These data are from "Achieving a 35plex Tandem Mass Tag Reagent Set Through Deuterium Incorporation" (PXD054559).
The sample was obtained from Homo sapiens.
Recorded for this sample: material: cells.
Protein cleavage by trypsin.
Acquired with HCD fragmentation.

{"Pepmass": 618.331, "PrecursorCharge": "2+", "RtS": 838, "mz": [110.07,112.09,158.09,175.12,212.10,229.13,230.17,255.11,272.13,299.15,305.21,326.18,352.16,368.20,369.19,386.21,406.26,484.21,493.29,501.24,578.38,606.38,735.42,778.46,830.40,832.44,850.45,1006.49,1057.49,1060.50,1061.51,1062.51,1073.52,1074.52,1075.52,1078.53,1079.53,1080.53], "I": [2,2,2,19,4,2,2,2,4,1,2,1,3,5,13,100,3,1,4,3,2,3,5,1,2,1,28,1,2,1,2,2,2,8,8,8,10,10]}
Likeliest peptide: [TMTpro]-TSLEDPNR [99%]
Chemical formula: C45[13C]7H87N13[15N]2O19 | Calculated monoisotopic mass: 1234.6478 Da | Matched intensity: 75% | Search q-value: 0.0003 | From protein: Phosphorylase b kinase regulatory subunit beta (PHKB, Q93100) | Organism: Homo sapiens | Order not fixed by the main ion series: P6-N7
Labelled peaks: 112.09 R-NH3 immonium; 158.09 y1-NH3; 175.12 y1; 212.10 internal-PN; 272.13 y2-NH3; 305.21 whole tag; 368.20 y3-H2O; 369.19 y3-NH3; 386.21 y3; 406.26 b1; 484.21 y4-NH3; 493.29 b2; 501.24 y4; 578.38 a3; 606.38 b3; 735.42 b4; 830.40 y7; 832.44 b5-H2O; 850.45 b5